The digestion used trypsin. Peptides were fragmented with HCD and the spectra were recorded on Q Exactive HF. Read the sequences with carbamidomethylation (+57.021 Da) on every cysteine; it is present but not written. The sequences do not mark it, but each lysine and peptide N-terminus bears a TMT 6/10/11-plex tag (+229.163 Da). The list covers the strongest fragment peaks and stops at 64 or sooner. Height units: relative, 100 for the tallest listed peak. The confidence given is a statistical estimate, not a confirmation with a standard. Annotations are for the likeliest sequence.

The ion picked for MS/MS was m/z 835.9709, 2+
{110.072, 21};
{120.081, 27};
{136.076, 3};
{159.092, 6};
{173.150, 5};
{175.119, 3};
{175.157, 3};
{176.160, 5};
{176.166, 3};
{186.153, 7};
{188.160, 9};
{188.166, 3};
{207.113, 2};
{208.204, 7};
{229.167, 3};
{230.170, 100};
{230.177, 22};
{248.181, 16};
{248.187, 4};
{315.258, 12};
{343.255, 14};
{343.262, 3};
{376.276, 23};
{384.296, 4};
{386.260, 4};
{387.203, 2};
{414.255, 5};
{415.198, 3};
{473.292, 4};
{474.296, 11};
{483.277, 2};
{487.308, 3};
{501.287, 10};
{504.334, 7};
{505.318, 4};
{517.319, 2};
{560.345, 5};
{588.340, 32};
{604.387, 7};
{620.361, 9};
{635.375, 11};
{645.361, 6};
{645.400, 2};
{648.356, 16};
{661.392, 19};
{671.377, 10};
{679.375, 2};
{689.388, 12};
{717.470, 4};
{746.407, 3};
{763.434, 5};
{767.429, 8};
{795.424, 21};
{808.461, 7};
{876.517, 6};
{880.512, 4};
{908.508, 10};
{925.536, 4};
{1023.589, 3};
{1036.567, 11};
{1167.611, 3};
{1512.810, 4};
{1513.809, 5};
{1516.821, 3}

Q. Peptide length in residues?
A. Number of residues: 10.

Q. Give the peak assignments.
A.
- 376.276: y(1) +K
- 504.334: y(2) +Q
- 635.375: y(3) +M
- 763.434: y(4) +Q
- 876.517: y(5) +L
- 1023.589: y(6) +F
- 414.255: b(2) +PS
- 501.287: b(3) +S
- 648.356: b(4) +F
- 795.424: b(5) +F
- 908.508: b(6) +L
- 1036.567: b(7) +Q
- 1167.611: b(8) +M
- 487.308: y(2)-NH3
- 746.407: y(4)-NH3
- 483.277: b(3)-H2O
- 386.260: a(2)
- 473.292: a(3)
- 620.361: a(4)
- 767.429: a(5)
- 880.512: a(6)
- 120.081: Imm-F
- 230.170: tag ion

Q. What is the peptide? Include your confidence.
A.
- PSSFFLQMQK | 99%